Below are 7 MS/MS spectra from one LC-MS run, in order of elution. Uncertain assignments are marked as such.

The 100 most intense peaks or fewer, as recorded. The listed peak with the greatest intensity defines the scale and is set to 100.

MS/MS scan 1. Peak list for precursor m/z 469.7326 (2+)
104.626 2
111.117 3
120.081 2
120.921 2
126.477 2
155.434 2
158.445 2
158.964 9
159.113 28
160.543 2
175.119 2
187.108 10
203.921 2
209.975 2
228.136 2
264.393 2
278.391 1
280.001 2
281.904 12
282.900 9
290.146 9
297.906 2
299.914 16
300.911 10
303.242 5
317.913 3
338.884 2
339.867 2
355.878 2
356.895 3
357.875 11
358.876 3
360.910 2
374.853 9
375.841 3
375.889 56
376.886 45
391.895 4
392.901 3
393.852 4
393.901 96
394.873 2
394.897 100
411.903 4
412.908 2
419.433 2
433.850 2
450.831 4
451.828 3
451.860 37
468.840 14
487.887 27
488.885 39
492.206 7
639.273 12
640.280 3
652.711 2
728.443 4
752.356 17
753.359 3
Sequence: SVIFSDDR (confidence 65%)
Ions assigned:
mz,ion
159.113,a2
752.356,y6
639.273,y5
187.108,b2
290.146,y2
492.206,y4
640.280,y5 M+1
753.359,y6 M+1
120.081,immonium F
175.119,y1

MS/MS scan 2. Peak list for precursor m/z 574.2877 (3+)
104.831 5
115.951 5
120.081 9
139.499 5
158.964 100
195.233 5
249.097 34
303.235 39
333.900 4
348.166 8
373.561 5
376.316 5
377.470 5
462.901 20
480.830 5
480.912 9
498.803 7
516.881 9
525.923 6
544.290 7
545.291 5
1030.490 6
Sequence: [Gln->pyro-Glu]-QHVPVFVSEQM[Oxidation]VGHK (confidence 90%)
Ions assigned:
mz,ion
249.097,b2
120.081,immonium F
348.166,b3
544.290,b5
1030.490,y9
545.291,b5 M+1

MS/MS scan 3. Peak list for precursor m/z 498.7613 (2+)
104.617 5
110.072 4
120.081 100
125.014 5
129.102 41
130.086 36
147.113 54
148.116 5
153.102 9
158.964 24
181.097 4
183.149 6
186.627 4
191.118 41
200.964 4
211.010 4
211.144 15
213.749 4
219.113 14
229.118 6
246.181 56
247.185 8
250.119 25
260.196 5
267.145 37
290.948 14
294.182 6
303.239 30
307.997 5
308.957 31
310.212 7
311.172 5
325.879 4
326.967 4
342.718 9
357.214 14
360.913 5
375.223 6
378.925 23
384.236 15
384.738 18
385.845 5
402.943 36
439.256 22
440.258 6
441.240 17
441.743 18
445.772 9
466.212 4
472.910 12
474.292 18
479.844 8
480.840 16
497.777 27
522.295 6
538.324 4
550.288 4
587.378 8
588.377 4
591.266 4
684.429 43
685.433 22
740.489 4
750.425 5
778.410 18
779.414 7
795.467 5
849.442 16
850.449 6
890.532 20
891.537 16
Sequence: FAGNAFELK (confidence 65%)
Ions assigned:
mz,ion
120.081,immonium F
147.113,y1
129.102,y1-H2O
191.118,a2
130.086,y1-NH3
778.410,y7
849.442,y8
219.113,b2
779.414,y7 M+1
850.449,y8 M+1
260.196,y2
148.116,y1 M+1

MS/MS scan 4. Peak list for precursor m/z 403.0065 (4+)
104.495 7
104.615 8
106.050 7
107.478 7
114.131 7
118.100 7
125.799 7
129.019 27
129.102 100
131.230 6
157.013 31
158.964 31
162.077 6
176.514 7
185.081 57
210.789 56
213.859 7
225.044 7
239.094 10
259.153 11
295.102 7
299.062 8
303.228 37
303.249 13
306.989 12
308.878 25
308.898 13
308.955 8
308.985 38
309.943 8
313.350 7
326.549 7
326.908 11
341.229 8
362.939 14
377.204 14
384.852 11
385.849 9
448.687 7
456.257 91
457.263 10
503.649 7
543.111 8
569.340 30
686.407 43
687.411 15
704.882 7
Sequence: RLADLIIKPIVTEK (confidence 90%)
Ions assigned:
mz,ion
129.102,y1-H2O
456.257,b4
686.407,y6
569.340,b5
687.411,y6 M+1
377.204,y3
457.263,b4 M+1
341.229,b3

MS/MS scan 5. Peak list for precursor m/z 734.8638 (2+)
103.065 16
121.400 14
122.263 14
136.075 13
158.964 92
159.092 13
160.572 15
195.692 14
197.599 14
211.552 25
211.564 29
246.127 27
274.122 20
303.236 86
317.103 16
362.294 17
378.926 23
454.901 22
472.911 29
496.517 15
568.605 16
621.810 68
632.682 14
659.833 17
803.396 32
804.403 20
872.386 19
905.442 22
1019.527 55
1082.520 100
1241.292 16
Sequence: C[Carbamidomethyl]LIPLPDQNDGAR (confidence 75%)
Ions assigned:
mz,ion
1082.520,y10
246.127,a2
274.122,b2
872.386,y8

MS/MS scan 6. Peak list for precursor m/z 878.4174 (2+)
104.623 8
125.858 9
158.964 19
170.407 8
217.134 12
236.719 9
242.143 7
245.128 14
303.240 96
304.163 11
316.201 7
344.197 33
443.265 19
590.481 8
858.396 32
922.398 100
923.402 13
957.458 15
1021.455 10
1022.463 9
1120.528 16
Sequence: EYPFVVVPTGTM[Oxidation]DER (confidence 90%)
Ions assigned:
mz,ion
922.398,y8
344.197,int PFV
858.396,y8-CH4SO
443.265,int PFVV
1120.528,y10
957.458,y9-CH4SO
923.402,y8 M+1
304.163,y2
1021.455,y9
1022.463,y9 M+1

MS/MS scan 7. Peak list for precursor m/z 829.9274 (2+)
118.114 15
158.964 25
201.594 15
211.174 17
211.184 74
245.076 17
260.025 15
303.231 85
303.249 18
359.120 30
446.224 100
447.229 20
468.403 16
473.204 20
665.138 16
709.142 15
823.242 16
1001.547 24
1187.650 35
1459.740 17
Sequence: DENLSVIISEIPSDK (confidence 90%)
Ions assigned:
mz,ion
446.224,y4
1187.650,y11
359.120,b3
1001.547,y9
447.229,y4 M+1
245.076,b2

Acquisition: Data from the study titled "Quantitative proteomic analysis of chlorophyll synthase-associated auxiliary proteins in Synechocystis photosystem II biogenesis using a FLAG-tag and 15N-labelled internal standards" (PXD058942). Species: Synechocystis sp. PCC 6803. The sample: strain: FLAG-ChlG/ΔchlG/ΔhliC; genotype: FLAG-tagged ChlG, chlG deletion, hliC knockout; material: thylakoid membranes; treatment: high light (300 µmol photons m-2 s-1); time: 2 h high light; medium: BG11; extract: anti-FLAG pulldown of FLAG-ChlG complexes. The peptides result from digestion with trypsin. The mass spectrometer used for acquisition was Q Exactive HF.